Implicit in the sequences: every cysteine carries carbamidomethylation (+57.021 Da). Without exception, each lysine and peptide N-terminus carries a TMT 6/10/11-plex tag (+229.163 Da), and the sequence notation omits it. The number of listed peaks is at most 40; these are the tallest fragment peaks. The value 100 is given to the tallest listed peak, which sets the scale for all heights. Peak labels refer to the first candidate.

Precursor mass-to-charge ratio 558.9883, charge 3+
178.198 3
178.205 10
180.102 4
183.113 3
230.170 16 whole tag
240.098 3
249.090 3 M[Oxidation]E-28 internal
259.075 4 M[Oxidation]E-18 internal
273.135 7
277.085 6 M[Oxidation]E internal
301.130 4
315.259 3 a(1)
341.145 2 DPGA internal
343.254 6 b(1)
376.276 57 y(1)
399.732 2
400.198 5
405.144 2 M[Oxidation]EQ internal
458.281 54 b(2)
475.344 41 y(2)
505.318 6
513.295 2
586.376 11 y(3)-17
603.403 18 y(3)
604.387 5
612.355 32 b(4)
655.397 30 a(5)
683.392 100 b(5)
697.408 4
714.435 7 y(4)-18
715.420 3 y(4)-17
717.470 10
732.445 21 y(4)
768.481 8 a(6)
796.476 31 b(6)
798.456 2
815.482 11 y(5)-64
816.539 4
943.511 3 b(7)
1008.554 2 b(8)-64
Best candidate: LDPGAIM[Oxidation]EQVK
Confidence in the match: almost certain, 99%
Competing matches: none in contention
PTMs: oxidation on M7
Molecular formula: C68[13C]8H129N15[15N]2O22S
Share of listed intensity explained: 86%
Residues the ladder does not order: P3-G4

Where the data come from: This one is from Mus musculus. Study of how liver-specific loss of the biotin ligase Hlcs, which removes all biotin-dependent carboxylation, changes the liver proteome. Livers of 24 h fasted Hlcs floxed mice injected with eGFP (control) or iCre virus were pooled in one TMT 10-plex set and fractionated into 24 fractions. Sample details: run type: fraction series; material: liver; genotype: Hlcs floxed; time: 24 h fasted; tmt mix: eGFP-injected control and iCre-injected Hlcs liver knockout; fraction: 3. Enzyme used for proteolysis: trypsin. Acquired on Orbitrap Fusion Lumos with HCD.